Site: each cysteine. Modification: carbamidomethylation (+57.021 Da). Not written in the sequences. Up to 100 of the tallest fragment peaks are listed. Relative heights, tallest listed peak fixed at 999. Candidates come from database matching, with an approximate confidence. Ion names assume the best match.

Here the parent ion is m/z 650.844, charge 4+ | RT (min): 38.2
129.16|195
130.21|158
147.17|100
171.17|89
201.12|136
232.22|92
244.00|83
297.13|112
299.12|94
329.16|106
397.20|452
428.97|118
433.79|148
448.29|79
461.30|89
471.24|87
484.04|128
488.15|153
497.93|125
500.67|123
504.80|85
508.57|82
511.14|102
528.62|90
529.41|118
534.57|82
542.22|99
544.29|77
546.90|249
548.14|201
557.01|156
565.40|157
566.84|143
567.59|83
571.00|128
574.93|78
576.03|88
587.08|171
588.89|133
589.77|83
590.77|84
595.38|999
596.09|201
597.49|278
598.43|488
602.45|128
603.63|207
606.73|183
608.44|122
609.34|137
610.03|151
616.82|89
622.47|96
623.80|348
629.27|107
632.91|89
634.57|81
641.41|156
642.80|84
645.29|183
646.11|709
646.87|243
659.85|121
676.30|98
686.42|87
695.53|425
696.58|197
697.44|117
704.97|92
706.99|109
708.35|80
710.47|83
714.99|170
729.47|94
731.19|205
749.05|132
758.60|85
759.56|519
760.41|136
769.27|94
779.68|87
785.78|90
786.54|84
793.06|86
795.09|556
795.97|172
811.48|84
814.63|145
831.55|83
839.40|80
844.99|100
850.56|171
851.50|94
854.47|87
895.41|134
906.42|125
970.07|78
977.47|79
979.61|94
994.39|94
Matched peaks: {"329.16": "b(4)", "448.29": "b(8)-H2O^2+", "471.24": "y(4) or b(5)-H2O", "542.22": "y(5) or b(10)^2+", "571.00": "b(11)^2+", "595.38": "y(6)-H2O or y(11)^2+", "646.11": "y(12)^2+", "695.53": "y(13)^2+", "710.47": "y(7)", "731.19": "y(14)^2+", "759.56": "y(15)^2+", "795.09": "y(16)^2+", "895.41": "b(8)-H2O or y(18)^2+", "977.47": "y(9)-H2O", "994.39": "b(19)^2+ or b(9)-H2O"}
Interpretation: GTAVCHWTVAGAVTPPERPAAKPAR
ID confidence: 0.99
PTMs: only the fixed ones | Theoretical neutral mass: 2599.3442 Da | Cleavages seen: 7 of 24 | Source protein: Secreted protein (KEC54_22260, A0AAX3WCR0) | Location: 121-145 | Residues the ladder does not order: G1-V4, C5-V9, T14-R18, P19-R25

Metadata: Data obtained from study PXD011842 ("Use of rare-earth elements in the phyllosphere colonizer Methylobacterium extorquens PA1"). Biological source: Methylorubrum extorquens PA1. The sample: strain: PA1; material: bacterial cells; setting: in planta (Arabidopsis thaliana phyllosphere). Proteins were subjected to digestion with trypsin. The instrument was Orbitrap Fusion, and the fragmentation method was HCD. Expect fragment mass errors of up to 0.5 m/z.